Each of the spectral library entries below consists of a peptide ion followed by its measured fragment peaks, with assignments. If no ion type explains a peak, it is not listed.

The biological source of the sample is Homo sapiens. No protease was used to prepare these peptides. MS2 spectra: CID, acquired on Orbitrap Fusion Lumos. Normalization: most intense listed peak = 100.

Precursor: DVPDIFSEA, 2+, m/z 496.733
187.11 14 a2
306.13 61 y3
453.20 74 y4
540.27 80 b5
687.33 100 b6
778.36 41 y7
903.41 16 b8
Match probability: 98%

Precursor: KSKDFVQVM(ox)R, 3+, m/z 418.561
175.12 12 y1
322.15 10 y2
344.69 29 b6-NH3²⁺
353.20 16 b6²⁺
357.22 35 y3-CH4SO
397.23 54 prec-CH4SO³⁺
421.22 23 y3
485.28 15 y4-CH4SO
531.29 10 y9-CH4SO²⁺
549.28 85 y4
563.29 100 y9²⁺
688.36 6 b6-NH3
Match probability: 99%

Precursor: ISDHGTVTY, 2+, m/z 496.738
182.08 41 y1
201.12 3 b2
265.12 7 y2-H2O
283.13 62 y2
397.20 22 b8-H2O²⁺
406.20 15 b8²⁺
453.21 5 b4
611.28 16 b6
692.34 16 b7-H2O
710.35 95 b7
793.38 69 b8-H2O
811.39 100 b8
861.38 5 y8-H2O
879.38 7 y8
Match probability: 99%

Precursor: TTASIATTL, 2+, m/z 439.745
132.10 2 y1
175.11 1 a2
203.10 6 b2
233.15 10 y2
256.13 1 b3-H2O
316.19 2 y3-H2O
334.20 22 y3
361.17 2 b4
387.22 11 y4-H2O
405.23 69 y4
430.74 1 prec-H2O²⁺
456.24 26 b5-H2O
474.26 100 b5
518.32 3 y5
527.28 6 b6-H2O
545.29 31 b6
628.33 4 b7-H2O
646.34 7 b7
658.38 4 y7-H2O
729.38 8 b8-H2O
747.39 11 b8
Match probability: 99%

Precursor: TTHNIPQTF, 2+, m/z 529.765
166.09 2 y1
226.12 2 int PQ
249.12 1 y2-H2O
267.13 9 y2
419.71 3 y7-H2O²⁺
438.22 4 b8-H2O²⁺
438.72 3 b8-NH3²⁺
447.23 30 b8²⁺
454.20 2 b4
474.23 17 y4-H2O
492.24 82 y4
539.29 2 a5
549.28 4 b5-H2O
550.26 2 b5-NH3
567.29 100 b5
664.34 2 b6
792.40 17 b7
893.45 5 b8
Match probability: 99%